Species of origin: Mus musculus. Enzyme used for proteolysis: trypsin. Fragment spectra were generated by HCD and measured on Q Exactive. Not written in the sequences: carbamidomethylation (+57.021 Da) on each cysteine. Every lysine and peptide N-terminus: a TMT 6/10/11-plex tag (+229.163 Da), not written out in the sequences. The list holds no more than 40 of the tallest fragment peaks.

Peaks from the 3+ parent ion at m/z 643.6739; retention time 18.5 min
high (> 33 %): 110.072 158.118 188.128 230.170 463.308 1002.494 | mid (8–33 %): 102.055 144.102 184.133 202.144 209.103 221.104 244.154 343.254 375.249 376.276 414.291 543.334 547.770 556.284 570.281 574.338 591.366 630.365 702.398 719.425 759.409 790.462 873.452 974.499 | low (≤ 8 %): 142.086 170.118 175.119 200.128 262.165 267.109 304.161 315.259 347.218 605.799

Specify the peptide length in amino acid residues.
Number of residues: 13.

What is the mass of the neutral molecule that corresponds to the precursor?
From (m/z − 1.00728) × 3 we get 1928.000 Da.

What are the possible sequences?
LAESENEHAQQSK
Probability: 0.99
Could also be: nothing close

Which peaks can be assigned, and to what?
102.055 [E immonium], 110.072 [H immonium], 209.103 [internal HA], 230.170 [whole tag], 267.109 [internal EH], 315.259 [a1], 343.254 [b1], 376.276 [y1], 414.291 [b2], 463.308 [y2], 543.334 [b3], 570.281 [b8++], 574.338 [y3-NH3], 591.366 [y3], 605.799 [b9++], 630.365 [b4], 702.398 [y4-NH3], 719.425 [y4], 759.409 [b5], 790.462 [y5], 873.452 [b6], 974.499 [a7], 1002.494 [b7]